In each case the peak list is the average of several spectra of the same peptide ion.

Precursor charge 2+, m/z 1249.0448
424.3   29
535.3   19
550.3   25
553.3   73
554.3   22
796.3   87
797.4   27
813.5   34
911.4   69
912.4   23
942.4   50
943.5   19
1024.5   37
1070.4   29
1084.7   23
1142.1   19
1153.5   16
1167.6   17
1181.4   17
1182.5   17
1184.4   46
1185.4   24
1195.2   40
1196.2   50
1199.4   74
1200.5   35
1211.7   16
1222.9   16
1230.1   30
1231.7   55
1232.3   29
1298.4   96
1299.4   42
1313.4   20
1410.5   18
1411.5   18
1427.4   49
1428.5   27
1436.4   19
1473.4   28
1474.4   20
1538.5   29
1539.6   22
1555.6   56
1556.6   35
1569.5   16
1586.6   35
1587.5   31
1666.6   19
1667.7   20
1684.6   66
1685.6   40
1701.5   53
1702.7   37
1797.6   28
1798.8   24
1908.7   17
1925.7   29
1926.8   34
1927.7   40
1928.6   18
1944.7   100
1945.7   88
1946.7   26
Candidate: DVDLEQLEQENC[+57.0215]LDGWEYNK, 99%
Modifications: carbamidomethylation on C12 | Calculated mass: 2496.0751 Da | Share of listed intensity explained: 80% | Cleavages seen: 14 of 19 | Protein match: Organic cation/carnitine transporter 2 (Slc22a5, O70594)
Assigned peaks: 424.3 is y3 | 535.3 is y4-H2O | 553.3 is y4 | 796.3 is y6 | 797.4 is y6 13C | 813.5 is b7 | 911.4 is y7 | 912.4 is y7 13C | 942.4 is b8 | 943.5 is b8 13C | 1024.5 is y8 | 1070.4 is b9 | 1084.7 is y17++ | 1142.1 is y18++ | 1181.4 is b10-H2O | 1184.4 is y9 | 1185.4 is y9 13C | 1199.4 is b10 | 1200.5 is b10 13C | 1298.4 is y10 | 1299.4 is y10 13C | 1313.4 is b11 | 1410.5 is y11-NH3 | 1411.5 is y11-NH3 13C | 1427.4 is y11 | 1428.5 is y11 13C | 1473.4 is b12 | 1474.4 is b12 13C | 1538.5 is y12-NH3 | 1539.6 is y12-NH3 13C | 1555.6 is y12 | 1556.6 is y12 13C | 1569.5 is b13-NH3 | 1586.6 is b13 | 1587.5 is b13 13C | 1666.6 is y13-H2O | 1667.7 is y13-H2O 13C | 1684.6 is y13 | 1685.6 is y13 13C | 1701.5 is b14 | 1702.7 is b14 13C | 1797.6 is y14 | 1908.7 is y15-NH3 | 1925.7 is y15 | 1926.8 is y15 13C | 1944.7 is b16 | 1945.7 is b16 13C

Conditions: Taxon: Rattus norvegicus. Peptide fragmentation: CID. Expect fragment mass errors of up to 0.5 m/z.